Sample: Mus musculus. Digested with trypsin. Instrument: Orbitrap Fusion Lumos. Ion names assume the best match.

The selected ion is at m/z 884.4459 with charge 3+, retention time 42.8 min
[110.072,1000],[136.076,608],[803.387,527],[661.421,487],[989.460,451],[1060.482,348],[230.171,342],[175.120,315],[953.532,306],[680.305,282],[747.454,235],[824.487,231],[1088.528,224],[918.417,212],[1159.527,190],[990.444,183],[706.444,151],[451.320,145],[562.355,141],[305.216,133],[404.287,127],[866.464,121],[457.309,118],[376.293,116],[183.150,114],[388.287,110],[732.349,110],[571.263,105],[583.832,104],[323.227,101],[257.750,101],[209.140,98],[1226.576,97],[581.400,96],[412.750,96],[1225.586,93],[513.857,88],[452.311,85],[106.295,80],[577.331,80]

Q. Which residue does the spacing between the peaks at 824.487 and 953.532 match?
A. Observed 129.045, residue mass 129.043, matched to glutamate (E).

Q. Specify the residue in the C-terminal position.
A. R, arginine.

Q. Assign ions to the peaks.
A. 110.07 (immonium H), 136.08 (immonium Y), 175.12 (y1), 305.22 (whole tag), 376.29 (a1), 404.29 (b1), 562.36 (b3), 571.26 (y5-NH3), 661.42 (b4), 732.35 (y7), 803.39 (y8), 824.49 (b5), 918.42 (y9), 953.53 (b6), 989.46 (y10), 1088.53 (y11), 1225.59 (y12)

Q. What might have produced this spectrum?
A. {"[TMTpro]-VTGVYELSLC[Carbamidomethyl]HVADAGSPGMQR": 0.99}

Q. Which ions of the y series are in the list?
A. y1, y7, y8, y9, y10, y11 and y12.

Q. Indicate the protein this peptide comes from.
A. Kinesin-like protein KIF1A (Kif1a, P33173), residues 1326 to 1347.